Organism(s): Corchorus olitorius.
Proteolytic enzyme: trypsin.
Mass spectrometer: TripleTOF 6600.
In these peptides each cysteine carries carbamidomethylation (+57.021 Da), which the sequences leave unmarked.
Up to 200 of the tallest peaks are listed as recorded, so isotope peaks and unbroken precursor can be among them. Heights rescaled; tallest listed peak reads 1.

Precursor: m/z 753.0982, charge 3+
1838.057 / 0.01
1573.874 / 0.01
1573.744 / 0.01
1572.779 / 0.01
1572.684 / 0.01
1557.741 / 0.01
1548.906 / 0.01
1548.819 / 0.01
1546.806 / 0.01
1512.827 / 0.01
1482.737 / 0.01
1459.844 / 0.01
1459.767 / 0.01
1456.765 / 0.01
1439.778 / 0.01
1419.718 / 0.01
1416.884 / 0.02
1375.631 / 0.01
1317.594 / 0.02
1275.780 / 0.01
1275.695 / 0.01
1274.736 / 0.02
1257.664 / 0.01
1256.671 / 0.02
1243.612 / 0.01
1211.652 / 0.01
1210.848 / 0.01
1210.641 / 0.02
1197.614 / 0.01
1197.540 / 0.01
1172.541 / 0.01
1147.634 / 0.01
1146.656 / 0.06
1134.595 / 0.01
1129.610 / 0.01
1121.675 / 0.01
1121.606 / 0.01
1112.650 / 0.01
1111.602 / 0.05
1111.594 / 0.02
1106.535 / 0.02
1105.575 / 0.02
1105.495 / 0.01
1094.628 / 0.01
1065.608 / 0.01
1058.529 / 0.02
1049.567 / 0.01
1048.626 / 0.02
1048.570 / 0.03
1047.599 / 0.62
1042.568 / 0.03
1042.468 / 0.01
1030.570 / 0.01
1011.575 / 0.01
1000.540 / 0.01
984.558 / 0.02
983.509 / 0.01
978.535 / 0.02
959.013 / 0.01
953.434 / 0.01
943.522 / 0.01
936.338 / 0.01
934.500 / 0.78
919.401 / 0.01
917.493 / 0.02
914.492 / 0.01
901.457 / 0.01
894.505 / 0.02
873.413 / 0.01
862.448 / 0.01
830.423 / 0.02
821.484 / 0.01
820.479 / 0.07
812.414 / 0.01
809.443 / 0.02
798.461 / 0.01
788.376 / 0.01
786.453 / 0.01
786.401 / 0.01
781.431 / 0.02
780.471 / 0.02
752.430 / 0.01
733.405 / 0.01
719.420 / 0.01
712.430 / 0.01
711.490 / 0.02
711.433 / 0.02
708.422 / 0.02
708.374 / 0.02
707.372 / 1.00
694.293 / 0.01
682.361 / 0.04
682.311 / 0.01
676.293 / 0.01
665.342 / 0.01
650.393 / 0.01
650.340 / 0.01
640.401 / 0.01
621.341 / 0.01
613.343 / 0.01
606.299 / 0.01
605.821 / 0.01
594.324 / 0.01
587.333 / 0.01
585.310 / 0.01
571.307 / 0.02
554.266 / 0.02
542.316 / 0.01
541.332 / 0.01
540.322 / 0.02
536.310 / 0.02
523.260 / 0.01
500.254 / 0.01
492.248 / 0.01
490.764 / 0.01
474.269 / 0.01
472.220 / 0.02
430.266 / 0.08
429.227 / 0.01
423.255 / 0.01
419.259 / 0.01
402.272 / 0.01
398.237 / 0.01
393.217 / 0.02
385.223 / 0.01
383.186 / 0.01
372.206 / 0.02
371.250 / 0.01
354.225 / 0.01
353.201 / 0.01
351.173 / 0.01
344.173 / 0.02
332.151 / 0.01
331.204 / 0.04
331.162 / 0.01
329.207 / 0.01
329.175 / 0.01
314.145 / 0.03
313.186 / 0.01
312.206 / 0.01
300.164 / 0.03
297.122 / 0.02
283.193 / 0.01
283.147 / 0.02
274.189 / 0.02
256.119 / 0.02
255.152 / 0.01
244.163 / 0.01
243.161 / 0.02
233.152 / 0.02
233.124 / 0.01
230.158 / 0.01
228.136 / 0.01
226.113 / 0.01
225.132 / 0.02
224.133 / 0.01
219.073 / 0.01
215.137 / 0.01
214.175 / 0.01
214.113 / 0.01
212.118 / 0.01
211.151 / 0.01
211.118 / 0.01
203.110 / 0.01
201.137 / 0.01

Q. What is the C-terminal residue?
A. Arginine, i.e. R.

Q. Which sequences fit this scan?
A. TTKVPIASGQQVLNIGNYVVR [firm, 99%]

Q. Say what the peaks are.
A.
* 203.110 = b2
* 228.136 = int. QV
* 255.152 = b5-H2O 2+
* 274.189 = y2
* 313.186 = b3-H2O
* 314.145 = int. GQQ
* 329.175 = int. IASG
* 331.204 = b3
* 398.237 = int. LNIG
* 402.272 = a4
* 430.266 = b4
* 536.310 = y4
* 605.821 = b12 2+
* 640.401 = b6
* 650.340 = y5
* 707.372 = y6
* 708.374 = y6 iso1
* 711.433 = b7
* 712.430 = b7 iso1
* 719.420 = b14 2+
* 780.471 = b8-H2O
* 781.431 = b8-NH3
* 798.461 = b8
* 809.443 = y15 2+
* 820.479 = y7
* 821.484 = y7 iso1
* 914.492 = y17 2+
* 917.493 = y8-NH3
* 934.500 = y8
* 983.509 = b19-H2O 2+
* 1030.570 = y9-NH3
* 1047.599 = y9
* 1111.602 = b11
* 1129.610 = y10-NH3
* 1146.656 = y10
* 1210.641 = b12
* 1211.652 = b12 iso1
* 1274.736 = y11
* 1459.767 = y13
* 1546.806 = y14

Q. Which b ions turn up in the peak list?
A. b2, b3, b4, b6, b7, b8, b11, b12 and b14.

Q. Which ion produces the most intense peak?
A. m/z 707.372: y6, the last 6 residues (GNYVVR), charge 1+.